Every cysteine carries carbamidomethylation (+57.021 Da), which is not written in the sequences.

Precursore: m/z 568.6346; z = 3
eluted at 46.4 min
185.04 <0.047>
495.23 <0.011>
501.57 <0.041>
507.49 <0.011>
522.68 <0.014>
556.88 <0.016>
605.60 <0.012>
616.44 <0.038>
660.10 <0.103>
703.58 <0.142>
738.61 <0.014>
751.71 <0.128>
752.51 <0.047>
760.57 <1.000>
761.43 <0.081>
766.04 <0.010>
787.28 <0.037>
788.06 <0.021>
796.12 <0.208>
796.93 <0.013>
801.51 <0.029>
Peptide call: LANSSEVEWLMLRR - 90%
Mods: none | Chemical formula: C74H122N22O22S | Theoretical neutral mass: 1702.8825 Da | Precursor mass error: -0.3 ppm | Share of listed intensity explained: 82% | Bonds covered: 5 of 13 | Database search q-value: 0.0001 | Source protein: NUDIX hydrolase, conserved (Tb11.01.7290, Q381M2) | Residues: 206-219
Assignments:
616.44,y9++
660.10,y10++
703.58,y11++
760.57,y12++
796.12,y13++
185.04,b2
751.71,y12-H2O++ or y12-NH3++

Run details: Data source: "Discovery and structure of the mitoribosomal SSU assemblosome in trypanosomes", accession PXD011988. organism=Trypanosoma brucei brucei TREU927. Conditions of this sample: strain: TREU927; material: affinity-purified mitoribosomal small subunit assembly intermediate. The peptides result from digestion with trypsin. Acquisition was done on LTQ Orbitrap Elite. Fragment masses are of low resolution, good to about 0.5 m/z.